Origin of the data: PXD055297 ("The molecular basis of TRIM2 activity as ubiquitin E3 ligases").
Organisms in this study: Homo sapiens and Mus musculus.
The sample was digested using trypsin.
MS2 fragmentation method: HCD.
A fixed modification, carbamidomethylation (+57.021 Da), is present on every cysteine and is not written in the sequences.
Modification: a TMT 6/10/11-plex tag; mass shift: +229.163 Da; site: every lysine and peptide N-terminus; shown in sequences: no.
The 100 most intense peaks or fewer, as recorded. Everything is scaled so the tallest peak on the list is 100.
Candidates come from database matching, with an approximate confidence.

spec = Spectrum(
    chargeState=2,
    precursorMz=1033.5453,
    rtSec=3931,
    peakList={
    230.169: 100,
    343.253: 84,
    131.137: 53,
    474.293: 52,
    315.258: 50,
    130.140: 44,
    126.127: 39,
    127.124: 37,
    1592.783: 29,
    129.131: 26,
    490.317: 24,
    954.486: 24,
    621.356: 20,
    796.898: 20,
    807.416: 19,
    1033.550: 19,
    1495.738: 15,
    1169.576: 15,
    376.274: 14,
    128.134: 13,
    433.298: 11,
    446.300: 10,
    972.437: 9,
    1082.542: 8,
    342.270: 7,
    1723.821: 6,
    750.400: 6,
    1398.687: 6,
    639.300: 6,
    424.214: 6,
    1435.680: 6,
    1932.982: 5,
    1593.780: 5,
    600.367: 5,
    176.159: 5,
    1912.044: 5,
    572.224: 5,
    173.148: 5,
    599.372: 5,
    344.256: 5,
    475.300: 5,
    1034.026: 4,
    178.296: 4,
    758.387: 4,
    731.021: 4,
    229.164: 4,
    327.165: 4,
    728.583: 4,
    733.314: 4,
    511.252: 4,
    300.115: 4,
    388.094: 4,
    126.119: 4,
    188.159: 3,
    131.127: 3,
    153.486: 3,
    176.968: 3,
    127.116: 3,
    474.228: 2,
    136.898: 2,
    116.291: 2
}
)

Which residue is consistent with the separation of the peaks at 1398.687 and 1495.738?
Between the peaks lies a gap of 97.051, matching proline (P), for which the residue mass is 97.053.

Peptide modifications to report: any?
No.

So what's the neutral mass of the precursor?
Computed: 2065.076 Da. Method: (m/z − 1.00728) × 2.

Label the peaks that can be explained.
230.17 [intact tag] | 343.25 [b1] | 131.14 [tag reporter] | 474.29 [b2] | 315.26 [a1] | 130.14 [tag reporter] | 126.13 [tag reporter] | 127.12 [tag reporter] | 1592.78 [y13] | 129.13 [tag reporter] | 490.32 [y3] | 954.49 [y7] | 621.36 [y4] | 796.90 [y13^2] | 807.42 [y6] | 1495.74 [y12] | 1169.58 [y9] | 376.27 [y1] | 128.13 [tag reporter] | 433.30 [y2] | 446.30 [a2] | 1082.54 [y8] | 1723.82 [y14] | 750.40 [y5] | 1398.69 [y11] | 424.21 [int PPTQ] | 1593.78 [y13 13C] | 344.26 [b1 13C] | 475.30 [b2 13C] | 327.17 [int PTQ] | 511.25 [int PPTQS] | 126.12 [tag reporter]

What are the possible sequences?
IMPPTQSQFGEMGGK
Certainty: firm